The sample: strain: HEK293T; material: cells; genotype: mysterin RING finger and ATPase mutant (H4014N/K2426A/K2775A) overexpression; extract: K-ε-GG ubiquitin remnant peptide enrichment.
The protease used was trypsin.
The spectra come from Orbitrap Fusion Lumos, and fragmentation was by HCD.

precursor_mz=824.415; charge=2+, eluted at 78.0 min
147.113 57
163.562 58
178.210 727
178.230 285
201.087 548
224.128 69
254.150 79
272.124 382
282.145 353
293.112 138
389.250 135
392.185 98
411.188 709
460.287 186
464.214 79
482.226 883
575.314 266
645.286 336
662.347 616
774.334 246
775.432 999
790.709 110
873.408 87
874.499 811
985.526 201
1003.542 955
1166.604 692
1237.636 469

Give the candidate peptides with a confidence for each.
(-17.03)-QVAEAYEVLSDAK(+114.04)K - 99%

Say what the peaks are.
147.11 y1, 201.09 int(AE), 254.15 a3, 272.12 int(AEA), 282.15 b3, 293.11 int(YE), 389.25 y2, 411.19 b4, 460.29 y3, 464.21 b5-H2O, 482.23 b5, 575.31 y4, 645.29 b6, 662.35 y5, 774.33 b7, 775.43 y6, 874.50 y7, 985.53 y8-H2O, 1003.54 y8, 1166.60 y9, 1237.64 y10

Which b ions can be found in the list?
b3, b4, b5, b6 and b7.